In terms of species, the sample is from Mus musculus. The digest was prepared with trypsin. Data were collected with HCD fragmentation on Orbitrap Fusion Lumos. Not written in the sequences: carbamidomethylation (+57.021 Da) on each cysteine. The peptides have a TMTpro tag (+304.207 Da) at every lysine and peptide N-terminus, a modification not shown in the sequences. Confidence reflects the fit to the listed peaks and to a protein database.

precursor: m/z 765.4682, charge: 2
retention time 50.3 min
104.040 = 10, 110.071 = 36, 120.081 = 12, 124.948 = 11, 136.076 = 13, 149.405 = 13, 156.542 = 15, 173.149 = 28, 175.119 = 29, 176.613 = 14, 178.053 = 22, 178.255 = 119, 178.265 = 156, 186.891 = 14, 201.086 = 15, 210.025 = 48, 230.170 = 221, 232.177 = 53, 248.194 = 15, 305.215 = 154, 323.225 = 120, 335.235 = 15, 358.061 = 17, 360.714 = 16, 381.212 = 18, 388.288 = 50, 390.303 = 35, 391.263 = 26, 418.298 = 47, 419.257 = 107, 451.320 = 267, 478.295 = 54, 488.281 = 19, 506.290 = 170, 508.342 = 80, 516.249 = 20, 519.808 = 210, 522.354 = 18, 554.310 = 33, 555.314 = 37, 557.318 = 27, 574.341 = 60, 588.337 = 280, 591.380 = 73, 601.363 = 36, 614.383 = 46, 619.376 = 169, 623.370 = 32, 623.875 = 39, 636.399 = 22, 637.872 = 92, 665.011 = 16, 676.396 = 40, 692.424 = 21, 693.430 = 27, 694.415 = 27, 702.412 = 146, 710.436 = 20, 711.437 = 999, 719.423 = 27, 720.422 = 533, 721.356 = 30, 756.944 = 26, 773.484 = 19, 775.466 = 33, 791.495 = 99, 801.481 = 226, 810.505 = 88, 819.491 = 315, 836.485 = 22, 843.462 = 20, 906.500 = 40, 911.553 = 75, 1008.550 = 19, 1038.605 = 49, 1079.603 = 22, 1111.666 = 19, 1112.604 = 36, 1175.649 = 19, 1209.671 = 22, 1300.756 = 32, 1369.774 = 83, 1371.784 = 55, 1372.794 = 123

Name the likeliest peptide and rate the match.
NSITVPYK
Conf.: 0.90
Alternatives: n/a

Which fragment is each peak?
451.32 = y(1); 614.38 = y(2); 711.44 = y(3); 810.51 = y(4); 911.55 = y(5); 1111.67 = y(7); 419.26 = b(1); 506.29 = b(2); 619.38 = b(3); 720.42 = b(4); 819.49 = b(5); 1079.60 = b(7); 693.43 = y(3)-H2O; 694.42 = y(3)-NH3; 488.28 = b(2)-H2O; 601.36 = b(3)-H2O; 702.41 = b(4)-H2O; 801.48 = b(5)-H2O; 391.26 = a(1); 478.30 = a(2); 591.38 = a(3); 692.42 = a(4); 791.50 = a(5); 756.94 = p-NH3++; 136.08 = imm. Y; 305.22 = whole tag

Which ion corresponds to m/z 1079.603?
mz=1079.603; ion=b(7); description=the first 7 residues (NSITVPY), charge 1+